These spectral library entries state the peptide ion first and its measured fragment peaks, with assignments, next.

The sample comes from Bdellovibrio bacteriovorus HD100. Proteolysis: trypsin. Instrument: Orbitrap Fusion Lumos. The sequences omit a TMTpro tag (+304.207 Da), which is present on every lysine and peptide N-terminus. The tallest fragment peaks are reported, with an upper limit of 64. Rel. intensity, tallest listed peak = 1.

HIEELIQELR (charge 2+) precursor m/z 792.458
203.2108/0.09
206.4284/0.07
226.8218/1.00
288.2029/0.07 "y(2)"
306.8757/0.06
363.1411/0.06
442.2726/0.17 "b(1)"
745.2534/0.10
771.4704/0.10 "y(6)"
774.4744/0.07
926.5228/0.07 "b(5)"
1029.5598/0.08 "y(8)"
1039.6187/0.12 "b(6)"
1142.6400/0.19 "y(9)"
1248.6718/0.09
1422.7594/0.46
1426.7764/0.52
1428.7820/0.32
1485.8478/0.08
Est. probability: 99%

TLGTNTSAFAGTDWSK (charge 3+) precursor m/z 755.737
120.0804/0.27 "imm(F)"
159.0911/0.15 "imm(W)"
216.0973/0.04 "internal-TN"
219.1120/0.09 "internal-AF"
226.8130/0.04
226.8291/0.05
230.1692/0.06
233.1795/0.04
242.1126/0.03
256.0919/0.06
267.1079/0.04
274.1179/0.04 "internal-WS"
305.2133/0.08 "tag ion"
327.1287/0.04
330.2049/0.08
339.2100/0.05
345.1396/0.05 "internal-AGTD"
354.2051/0.03 "y(3)-NH3^2"
387.2261/0.16
388.2865/0.04
396.2309/0.05
437.7498/0.23
446.7552/0.32
451.3184/0.59 "y(1)"
472.2604/0.63
481.2658/0.26
507.7788/0.09
508.2770/0.13
516.7840/0.25
519.3445/0.21 "b(2)"
538.3501/1.00 "y(2)"
576.3658/0.25 "b(3)"
633.3831/0.02
649.4185/0.02 "a(4)"
659.4036/0.08 "b(4)-H2O"
677.4130/0.32 "b(4)"
706.4206/0.03 "y(3)-H2O"
724.4288/0.46 "y(3)"
763.4617/0.02 "a(5)"
791.4554/0.27 "b(5)"
839.4556/0.21 "y(4)"
874.4923/0.04 "b(6)-H2O"
892.5033/0.12 "b(6)"
940.5035/0.08 "y(5)"
961.5229/0.12 "b(7)-H2O"
979.5280/0.21 "b(7)"
997.5239/0.23 "y(6)"
1022.5759/0.04 "a(8)"
1023.5812/0.04 "a(8) iso1"
1032.5597/0.10 "b(8)-H2O"
1033.5608/0.12 "b(8)-H2O iso1"
1050.5697/0.35 "b(8)"
1051.5723/0.36 "b(8) iso1"
1068.5613/0.09 "y(7)"
1069.5645/0.09 "y(7) iso1"
1169.6416/0.02 "a(9)"
1170.6503/0.03
1197.6356/0.09 "b(9)"
1198.6399/0.14
1215.6357/0.03 "y(8)"
1216.6282/0.04
1268.6769/0.03 "b(10)"
1269.6761/0.07
1542.7689/0.04
Est. probability: 99%